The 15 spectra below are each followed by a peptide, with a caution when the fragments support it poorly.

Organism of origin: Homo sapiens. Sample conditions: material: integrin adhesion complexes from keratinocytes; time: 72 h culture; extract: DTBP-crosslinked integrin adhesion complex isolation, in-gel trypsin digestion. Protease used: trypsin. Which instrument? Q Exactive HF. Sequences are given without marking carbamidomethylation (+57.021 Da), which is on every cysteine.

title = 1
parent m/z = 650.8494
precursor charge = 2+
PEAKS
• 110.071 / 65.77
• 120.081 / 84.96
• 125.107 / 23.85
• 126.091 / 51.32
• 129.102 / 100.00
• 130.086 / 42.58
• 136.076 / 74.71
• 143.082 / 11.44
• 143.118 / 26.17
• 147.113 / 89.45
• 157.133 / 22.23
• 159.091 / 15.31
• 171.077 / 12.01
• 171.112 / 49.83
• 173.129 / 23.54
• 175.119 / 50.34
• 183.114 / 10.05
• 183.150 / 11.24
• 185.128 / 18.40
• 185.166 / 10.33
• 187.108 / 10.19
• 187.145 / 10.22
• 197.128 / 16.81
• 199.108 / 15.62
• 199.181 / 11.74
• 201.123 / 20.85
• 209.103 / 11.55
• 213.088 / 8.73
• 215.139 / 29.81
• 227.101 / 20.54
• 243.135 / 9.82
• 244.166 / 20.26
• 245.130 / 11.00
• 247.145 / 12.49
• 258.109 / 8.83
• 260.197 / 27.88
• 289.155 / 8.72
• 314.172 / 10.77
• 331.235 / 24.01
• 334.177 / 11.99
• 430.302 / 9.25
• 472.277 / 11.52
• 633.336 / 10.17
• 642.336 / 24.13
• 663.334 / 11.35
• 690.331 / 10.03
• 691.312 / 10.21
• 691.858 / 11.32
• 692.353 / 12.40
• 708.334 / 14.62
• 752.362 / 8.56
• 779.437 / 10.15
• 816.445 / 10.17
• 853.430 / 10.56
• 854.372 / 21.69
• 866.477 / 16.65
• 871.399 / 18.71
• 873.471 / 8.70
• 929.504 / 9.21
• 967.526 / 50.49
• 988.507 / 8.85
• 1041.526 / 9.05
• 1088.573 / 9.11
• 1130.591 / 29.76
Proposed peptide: unknown

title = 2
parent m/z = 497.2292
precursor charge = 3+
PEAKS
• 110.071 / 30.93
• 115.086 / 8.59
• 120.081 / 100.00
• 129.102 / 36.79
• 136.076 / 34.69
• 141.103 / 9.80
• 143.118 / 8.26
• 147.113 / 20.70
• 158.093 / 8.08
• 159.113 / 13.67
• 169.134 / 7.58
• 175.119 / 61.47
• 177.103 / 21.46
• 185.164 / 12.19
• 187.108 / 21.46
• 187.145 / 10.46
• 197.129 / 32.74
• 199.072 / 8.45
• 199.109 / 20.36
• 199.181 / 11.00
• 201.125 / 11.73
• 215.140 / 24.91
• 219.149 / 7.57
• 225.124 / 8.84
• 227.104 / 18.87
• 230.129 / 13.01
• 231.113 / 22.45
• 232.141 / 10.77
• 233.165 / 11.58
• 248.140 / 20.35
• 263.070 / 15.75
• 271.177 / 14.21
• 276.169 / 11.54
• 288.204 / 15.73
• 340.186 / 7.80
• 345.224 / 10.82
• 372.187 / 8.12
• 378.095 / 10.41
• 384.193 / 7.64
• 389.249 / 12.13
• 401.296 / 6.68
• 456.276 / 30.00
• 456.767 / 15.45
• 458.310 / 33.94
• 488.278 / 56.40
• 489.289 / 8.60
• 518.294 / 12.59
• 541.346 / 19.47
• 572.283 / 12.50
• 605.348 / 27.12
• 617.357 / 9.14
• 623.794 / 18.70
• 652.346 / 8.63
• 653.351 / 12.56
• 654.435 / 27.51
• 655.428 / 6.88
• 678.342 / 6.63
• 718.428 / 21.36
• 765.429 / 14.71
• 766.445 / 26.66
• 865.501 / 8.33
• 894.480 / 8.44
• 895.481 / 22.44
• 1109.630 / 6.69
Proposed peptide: no reliable match

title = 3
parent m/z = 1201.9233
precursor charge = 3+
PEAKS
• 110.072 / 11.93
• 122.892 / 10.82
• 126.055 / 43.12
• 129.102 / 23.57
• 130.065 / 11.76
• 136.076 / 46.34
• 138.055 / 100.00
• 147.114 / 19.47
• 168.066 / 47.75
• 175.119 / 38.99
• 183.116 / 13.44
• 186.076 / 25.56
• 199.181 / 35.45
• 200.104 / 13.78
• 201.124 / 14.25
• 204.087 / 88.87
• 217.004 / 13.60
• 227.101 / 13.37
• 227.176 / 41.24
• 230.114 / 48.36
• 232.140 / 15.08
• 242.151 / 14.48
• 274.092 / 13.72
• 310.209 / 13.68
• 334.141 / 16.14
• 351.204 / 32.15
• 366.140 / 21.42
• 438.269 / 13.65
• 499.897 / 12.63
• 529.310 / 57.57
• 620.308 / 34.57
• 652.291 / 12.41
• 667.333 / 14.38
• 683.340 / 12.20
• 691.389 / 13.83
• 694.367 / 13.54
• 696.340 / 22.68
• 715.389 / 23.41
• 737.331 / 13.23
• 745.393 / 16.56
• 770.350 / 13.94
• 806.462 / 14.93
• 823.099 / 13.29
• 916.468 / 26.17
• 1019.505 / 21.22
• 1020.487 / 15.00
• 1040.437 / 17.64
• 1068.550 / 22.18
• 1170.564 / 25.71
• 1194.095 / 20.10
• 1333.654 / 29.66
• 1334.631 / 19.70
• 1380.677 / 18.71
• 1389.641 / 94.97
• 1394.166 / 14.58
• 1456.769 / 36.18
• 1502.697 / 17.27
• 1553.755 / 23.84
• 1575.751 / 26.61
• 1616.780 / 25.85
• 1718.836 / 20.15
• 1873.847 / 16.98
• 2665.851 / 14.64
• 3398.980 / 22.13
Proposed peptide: not identified

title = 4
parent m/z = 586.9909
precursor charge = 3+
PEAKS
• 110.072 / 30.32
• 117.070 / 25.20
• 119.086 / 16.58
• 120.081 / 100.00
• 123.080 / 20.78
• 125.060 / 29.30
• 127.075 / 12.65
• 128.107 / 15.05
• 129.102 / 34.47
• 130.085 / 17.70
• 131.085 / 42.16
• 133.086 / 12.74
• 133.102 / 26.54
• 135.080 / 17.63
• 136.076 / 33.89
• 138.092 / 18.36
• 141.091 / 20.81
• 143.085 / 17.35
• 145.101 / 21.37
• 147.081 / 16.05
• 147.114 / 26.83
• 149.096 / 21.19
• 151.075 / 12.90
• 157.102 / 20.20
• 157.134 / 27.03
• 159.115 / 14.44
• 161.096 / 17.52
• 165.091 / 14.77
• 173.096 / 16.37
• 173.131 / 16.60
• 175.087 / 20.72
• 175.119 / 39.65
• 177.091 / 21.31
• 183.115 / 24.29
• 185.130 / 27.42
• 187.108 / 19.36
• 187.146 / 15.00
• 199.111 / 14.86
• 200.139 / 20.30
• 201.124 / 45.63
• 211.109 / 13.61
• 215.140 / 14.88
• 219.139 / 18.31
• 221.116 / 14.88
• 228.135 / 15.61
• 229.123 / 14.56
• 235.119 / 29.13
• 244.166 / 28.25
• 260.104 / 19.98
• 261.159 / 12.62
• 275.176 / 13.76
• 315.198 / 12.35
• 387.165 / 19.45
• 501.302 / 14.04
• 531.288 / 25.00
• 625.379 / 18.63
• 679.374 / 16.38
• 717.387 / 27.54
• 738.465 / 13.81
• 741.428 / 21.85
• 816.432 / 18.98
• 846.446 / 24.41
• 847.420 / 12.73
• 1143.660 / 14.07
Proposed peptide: not identified

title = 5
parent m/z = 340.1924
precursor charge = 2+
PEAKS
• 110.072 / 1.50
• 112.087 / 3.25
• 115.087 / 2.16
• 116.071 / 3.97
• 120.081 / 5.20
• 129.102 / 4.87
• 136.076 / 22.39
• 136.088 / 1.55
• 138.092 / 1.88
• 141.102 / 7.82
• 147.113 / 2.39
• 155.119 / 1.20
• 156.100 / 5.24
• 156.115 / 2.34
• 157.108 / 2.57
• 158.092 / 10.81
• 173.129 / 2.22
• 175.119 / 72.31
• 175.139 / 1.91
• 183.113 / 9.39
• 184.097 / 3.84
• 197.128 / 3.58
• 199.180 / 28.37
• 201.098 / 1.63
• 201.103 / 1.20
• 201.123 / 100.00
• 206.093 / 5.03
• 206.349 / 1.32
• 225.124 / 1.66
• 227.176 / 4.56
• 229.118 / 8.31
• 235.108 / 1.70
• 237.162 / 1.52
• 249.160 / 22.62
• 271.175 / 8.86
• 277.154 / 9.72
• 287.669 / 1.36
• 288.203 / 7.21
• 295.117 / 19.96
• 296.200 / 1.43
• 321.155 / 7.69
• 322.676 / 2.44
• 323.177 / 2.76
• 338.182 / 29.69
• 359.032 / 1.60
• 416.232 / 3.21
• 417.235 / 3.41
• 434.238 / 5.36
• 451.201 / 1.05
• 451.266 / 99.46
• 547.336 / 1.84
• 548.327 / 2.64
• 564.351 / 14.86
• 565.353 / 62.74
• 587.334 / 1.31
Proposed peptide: unidentified

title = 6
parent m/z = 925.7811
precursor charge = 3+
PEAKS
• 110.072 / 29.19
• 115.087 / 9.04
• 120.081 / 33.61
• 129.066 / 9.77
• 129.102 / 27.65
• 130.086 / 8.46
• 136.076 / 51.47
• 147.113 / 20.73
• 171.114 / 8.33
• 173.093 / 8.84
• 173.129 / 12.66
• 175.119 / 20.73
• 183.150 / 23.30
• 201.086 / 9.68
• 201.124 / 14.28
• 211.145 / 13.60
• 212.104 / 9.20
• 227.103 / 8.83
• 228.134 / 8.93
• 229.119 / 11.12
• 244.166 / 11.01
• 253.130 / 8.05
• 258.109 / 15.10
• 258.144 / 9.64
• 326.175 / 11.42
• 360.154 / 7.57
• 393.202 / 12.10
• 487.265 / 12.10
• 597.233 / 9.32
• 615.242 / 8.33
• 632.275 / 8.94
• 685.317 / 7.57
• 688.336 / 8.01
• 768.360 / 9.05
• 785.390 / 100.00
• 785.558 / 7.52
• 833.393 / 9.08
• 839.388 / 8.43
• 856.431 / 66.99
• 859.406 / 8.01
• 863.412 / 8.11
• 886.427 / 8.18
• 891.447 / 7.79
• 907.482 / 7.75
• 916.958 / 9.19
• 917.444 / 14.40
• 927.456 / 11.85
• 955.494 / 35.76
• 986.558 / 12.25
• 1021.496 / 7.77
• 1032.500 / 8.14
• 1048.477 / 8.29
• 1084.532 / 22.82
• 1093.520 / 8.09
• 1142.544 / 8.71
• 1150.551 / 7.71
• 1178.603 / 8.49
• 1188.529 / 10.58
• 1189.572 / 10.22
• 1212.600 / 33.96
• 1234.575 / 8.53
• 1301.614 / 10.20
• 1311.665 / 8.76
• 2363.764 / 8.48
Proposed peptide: ASNPDFPEVSSGIYVQEVAPNSPSQR
Chance of being right: 0.90
PTMs: none; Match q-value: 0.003; Protein: Serine protease HTRA3 (HTRA3, P83110); Residues: 374-399; Species: Homo sapiens; Order not shown by the fragments: A1-F6, P7-G12, N21-S22, P23-Q25
Identified fragments: 175.119 = y1; 487.265 = y4; 688.336 = y6; 785.390 = y7; 393.202 = y7 2+; 856.431 = y8; 955.494 = y9; 1084.532 = y10; 1212.600 = y11; 1311.665 = y12; 632.275 = b6; 1188.529 = b12; 1301.614 = b13; 768.360 = y7-NH3; 839.388 = y8-NH3; 615.242 = b6-NH3; 171.114 = int(GI); 201.124 = int(EV-CO); 212.104 = int(NP); 227.103 = int(PE); 228.134 = int(VQ); 229.119 = int(EV); 258.109 = int(QE); 258.144 = int(SGI); 360.154 = int(PDF); 685.317 = int(PDFPEV); 120.081 = immonium F; 136.076 = immonium Y

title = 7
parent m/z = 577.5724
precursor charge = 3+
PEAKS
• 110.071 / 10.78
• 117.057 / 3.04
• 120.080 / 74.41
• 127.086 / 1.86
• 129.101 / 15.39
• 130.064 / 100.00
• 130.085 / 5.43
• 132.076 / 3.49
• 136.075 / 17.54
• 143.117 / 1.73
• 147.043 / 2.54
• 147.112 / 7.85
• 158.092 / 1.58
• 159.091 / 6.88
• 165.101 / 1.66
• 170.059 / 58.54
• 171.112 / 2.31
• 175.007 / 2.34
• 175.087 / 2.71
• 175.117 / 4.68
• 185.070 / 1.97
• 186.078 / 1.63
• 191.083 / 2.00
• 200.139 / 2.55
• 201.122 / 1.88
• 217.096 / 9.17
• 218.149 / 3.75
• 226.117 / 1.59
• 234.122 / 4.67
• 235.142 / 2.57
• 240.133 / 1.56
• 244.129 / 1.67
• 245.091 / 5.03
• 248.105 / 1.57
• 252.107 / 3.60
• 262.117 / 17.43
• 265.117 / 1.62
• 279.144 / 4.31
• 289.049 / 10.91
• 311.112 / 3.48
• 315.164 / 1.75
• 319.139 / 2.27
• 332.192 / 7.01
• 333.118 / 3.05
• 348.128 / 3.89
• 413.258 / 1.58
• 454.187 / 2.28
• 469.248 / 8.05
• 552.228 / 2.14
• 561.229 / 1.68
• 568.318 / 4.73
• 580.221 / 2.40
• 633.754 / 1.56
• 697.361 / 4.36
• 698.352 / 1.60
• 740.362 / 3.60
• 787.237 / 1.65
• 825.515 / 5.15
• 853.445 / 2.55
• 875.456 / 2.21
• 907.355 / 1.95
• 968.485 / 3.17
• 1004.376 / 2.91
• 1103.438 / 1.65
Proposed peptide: unidentified

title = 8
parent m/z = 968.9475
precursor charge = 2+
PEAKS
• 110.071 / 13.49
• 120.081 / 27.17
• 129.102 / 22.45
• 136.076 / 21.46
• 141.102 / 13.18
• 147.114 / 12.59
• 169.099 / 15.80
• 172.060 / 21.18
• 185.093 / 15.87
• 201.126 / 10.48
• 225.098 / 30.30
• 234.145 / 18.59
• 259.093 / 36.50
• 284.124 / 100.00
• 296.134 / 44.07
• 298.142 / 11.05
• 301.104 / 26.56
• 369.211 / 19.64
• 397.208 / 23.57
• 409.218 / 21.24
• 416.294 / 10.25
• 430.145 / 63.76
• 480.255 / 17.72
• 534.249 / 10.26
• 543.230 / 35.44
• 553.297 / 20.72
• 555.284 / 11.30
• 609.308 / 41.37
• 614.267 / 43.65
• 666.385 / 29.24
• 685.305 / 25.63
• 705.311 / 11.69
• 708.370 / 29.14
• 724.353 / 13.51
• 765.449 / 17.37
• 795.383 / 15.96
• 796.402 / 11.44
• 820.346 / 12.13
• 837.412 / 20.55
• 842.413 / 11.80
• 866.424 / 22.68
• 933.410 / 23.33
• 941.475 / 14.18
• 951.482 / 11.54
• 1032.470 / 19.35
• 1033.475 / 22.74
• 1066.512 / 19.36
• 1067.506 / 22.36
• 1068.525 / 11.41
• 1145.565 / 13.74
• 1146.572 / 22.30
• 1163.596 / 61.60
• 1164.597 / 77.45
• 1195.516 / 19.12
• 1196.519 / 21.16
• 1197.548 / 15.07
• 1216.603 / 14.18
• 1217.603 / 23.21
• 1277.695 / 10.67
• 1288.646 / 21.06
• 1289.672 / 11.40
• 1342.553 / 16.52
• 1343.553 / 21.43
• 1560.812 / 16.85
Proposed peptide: unknown

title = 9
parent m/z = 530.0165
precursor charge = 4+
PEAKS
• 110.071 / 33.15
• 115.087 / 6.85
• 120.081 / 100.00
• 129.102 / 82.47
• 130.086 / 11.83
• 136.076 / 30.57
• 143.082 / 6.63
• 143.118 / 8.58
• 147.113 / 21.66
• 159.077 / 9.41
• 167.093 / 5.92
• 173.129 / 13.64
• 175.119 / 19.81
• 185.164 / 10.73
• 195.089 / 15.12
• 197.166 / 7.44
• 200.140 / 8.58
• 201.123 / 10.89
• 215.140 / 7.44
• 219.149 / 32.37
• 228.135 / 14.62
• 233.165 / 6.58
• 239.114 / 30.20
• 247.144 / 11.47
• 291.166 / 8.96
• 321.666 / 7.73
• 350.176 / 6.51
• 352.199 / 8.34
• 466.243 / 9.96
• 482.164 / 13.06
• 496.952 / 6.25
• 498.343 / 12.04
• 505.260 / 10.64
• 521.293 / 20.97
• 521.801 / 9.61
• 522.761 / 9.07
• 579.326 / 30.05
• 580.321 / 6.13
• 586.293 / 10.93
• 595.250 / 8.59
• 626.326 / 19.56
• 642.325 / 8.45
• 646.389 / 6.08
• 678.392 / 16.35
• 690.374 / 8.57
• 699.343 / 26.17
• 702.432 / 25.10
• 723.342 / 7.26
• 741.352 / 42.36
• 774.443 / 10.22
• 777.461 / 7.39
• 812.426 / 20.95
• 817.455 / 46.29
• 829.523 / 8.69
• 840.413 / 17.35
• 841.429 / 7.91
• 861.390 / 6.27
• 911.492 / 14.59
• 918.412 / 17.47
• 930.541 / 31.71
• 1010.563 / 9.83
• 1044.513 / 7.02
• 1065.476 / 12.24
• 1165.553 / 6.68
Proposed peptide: VFFVHEGYQGLVDGGDHIK
Chance of being right: 0.90
PTMs: none; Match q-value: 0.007; Protein: ATP-dependent 6-phosphofructokinase, muscle type (PFKM, P08237); Residues: 48-66; Species: Homo sapiens; Order not shown by the fragments: V1-F2, F3-L11, G14-I18
Identified fragments: 147.113 = y1; 626.326 = y6; 741.352 = y7; 840.413 = y8; 247.144 = b2; 129.102 = y1-H2O; 130.086 = y1-NH3; 723.342 = y7-H2O; 642.325 = y12-H2O 2+; 219.149 = a2; 110.071 = immonium H; 120.081 = immonium F; 136.076 = immonium Y

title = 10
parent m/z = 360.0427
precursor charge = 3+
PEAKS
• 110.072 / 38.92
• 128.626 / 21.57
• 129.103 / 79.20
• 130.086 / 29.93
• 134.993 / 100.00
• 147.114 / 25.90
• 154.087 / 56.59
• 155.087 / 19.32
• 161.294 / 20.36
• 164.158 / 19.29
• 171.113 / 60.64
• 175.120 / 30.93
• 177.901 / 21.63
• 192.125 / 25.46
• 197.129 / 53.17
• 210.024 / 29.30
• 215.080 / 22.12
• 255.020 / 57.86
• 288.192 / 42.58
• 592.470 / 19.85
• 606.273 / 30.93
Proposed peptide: none found

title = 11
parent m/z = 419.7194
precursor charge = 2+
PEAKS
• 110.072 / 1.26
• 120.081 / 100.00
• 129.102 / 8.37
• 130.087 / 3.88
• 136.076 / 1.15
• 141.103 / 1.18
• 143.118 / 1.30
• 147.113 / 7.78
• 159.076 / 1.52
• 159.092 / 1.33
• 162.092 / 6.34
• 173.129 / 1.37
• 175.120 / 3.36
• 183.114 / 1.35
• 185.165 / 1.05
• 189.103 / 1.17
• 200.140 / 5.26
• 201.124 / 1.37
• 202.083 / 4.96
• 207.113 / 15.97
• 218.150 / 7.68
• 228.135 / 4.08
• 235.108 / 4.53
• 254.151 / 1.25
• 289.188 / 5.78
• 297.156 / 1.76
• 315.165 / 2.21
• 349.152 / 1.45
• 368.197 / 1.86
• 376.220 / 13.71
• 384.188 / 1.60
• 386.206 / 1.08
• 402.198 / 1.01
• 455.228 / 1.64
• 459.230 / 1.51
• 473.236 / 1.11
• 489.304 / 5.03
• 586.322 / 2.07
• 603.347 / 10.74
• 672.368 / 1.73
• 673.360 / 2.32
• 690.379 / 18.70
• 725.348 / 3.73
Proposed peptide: ISSQFEK
Chance of being right: 0.35
Lower-ranked matches: KADSSTTK selected as M+1 [0.05]; other [0.60]
Identified fragments, taking the likeliest candidate: 147.113 = y1; 725.348 = y6; 201.124 = b2; 129.102 = y1-H2O; 130.087 = y1-NH3; 183.114 = b2-H2O; 173.129 = a2; 120.081 = immonium F

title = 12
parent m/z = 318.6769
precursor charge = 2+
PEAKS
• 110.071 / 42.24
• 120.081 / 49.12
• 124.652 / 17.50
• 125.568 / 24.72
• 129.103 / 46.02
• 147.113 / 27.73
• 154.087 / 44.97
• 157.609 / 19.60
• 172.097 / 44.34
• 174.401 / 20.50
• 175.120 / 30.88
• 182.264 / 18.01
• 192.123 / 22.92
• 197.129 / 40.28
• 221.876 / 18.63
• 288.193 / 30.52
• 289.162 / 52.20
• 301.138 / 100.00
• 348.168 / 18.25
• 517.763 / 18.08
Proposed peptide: unknown

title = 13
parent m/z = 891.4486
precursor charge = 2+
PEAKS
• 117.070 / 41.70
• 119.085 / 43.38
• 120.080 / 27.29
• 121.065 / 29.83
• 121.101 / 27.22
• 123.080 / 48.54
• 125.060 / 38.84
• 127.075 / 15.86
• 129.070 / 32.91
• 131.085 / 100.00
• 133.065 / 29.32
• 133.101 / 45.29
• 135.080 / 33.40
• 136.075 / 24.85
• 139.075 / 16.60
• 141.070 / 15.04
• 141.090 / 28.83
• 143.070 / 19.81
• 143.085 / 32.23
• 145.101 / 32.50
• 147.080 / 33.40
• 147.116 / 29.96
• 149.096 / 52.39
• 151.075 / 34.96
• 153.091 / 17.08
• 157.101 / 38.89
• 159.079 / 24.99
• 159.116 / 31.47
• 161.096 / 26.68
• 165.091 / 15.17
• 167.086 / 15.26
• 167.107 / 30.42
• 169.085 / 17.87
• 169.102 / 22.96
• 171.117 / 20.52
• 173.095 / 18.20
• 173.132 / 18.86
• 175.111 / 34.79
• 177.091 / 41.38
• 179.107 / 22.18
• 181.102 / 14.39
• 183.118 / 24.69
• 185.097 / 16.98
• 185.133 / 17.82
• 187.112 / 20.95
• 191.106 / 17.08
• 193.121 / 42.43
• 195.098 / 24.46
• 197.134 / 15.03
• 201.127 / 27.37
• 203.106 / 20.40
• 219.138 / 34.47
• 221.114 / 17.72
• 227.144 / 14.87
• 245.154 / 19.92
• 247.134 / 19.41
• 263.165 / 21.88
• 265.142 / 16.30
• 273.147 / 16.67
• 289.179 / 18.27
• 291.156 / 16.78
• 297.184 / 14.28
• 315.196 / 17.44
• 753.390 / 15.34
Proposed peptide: no reliable match

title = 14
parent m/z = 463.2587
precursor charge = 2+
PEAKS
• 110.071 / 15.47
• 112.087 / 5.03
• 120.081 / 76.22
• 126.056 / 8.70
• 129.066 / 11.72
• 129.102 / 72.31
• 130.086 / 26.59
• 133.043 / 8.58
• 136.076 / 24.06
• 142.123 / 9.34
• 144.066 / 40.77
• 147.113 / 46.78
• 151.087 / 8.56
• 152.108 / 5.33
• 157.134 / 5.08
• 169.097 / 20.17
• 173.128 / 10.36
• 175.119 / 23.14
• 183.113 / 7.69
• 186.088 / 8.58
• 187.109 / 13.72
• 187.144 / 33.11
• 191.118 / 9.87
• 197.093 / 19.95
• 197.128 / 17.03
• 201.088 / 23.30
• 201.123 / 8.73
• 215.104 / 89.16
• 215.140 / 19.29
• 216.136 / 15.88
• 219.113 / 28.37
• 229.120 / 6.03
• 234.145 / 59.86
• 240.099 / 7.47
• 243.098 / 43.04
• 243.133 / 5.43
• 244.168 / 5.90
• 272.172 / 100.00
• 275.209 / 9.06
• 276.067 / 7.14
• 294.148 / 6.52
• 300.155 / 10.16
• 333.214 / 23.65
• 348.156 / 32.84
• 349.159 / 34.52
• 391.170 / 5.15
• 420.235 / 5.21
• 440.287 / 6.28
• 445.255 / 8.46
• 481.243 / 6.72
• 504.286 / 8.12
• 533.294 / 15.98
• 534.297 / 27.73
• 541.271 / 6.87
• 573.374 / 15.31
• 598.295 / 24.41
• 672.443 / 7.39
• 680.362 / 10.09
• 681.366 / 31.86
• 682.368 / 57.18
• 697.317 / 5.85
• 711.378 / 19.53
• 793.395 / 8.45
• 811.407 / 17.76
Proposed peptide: LTLGGPDPR
Chance of being right: 0.80
Lower-ranked matches: other [0.20]
Identified fragments: 175.119 = y1; 272.172 = y2; 541.271 = y5; 598.295 = y6; 711.378 = y7; 215.140 = b2; 197.128 = b2-H2O; 187.144 = a2; 112.087 = immonium R-NH3

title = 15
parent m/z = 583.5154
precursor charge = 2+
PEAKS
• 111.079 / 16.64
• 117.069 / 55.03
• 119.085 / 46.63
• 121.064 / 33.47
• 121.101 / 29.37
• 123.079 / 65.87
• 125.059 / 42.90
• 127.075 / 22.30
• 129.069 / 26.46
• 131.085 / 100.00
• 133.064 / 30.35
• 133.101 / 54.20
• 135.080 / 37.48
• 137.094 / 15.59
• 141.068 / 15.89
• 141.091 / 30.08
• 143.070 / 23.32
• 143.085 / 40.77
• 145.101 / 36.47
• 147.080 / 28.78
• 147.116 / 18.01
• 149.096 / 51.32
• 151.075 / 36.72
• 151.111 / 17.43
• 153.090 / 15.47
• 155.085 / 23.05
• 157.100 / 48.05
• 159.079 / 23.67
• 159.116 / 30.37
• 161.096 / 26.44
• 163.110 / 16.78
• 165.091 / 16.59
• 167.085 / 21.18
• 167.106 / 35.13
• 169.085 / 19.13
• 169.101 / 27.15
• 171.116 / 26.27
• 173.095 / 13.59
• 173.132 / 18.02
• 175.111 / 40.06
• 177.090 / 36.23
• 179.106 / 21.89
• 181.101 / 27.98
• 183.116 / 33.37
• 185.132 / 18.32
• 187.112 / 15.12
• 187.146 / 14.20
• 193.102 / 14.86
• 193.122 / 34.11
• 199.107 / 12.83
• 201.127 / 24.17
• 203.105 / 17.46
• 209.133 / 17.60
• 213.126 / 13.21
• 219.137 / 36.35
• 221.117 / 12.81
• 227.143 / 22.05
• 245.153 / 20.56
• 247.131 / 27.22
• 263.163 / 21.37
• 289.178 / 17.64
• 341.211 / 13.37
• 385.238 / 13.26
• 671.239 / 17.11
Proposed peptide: no confident match